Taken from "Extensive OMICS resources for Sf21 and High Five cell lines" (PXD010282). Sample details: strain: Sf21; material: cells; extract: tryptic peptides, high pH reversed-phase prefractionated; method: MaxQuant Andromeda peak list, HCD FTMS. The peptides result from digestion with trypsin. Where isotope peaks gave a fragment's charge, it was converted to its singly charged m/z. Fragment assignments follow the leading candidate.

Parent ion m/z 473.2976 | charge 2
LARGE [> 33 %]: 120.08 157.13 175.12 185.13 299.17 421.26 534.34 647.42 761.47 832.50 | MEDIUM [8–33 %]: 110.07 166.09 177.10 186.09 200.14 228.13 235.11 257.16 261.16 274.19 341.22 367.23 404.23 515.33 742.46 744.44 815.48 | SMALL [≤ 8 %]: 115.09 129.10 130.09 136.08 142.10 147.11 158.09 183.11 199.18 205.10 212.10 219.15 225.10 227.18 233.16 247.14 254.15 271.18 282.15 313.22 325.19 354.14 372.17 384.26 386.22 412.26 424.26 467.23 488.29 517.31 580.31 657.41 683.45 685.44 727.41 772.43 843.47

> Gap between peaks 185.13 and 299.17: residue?
The separation is 114.04, consistent with asparagine (N) at residue mass 114.04.

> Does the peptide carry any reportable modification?
None to report.

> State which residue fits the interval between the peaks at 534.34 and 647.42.
A residue mass of 113.08, that of leucine or isoleucine (L/I), matches the observed gap of 113.08.

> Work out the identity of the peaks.
y6 = 761.47; a2 = 157.13; y4 = 534.34; y7 = 832.50; y1 = 175.12; y3 = 421.26; b2 = 185.13; b3 = 299.17; y5 = 647.42; imm. F = 120.08; NL-CO internal = 200.14; y3-NH3 = 404.23; y7-NH3 = 815.48; NLL internal = 341.22; y6-NH3 = 744.44; NL internal = 228.13; y2-NH3 = 257.16; AN internal = 186.09; y2 = 274.19; LF internal = 261.16; y1-NH3 = 158.09; FV-CO internal = 219.15; a4 = 384.26; FV internal = 247.14; LL internal = 227.18; y4-NH3 = 517.31; LL-CO internal = 199.18; a3 = 271.18; b4 = 412.26; LF-CO internal = 233.16; NLLF internal = 488.29; b3-NH3 = 282.15

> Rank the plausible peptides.
LANLLFVR
Confidence: 99%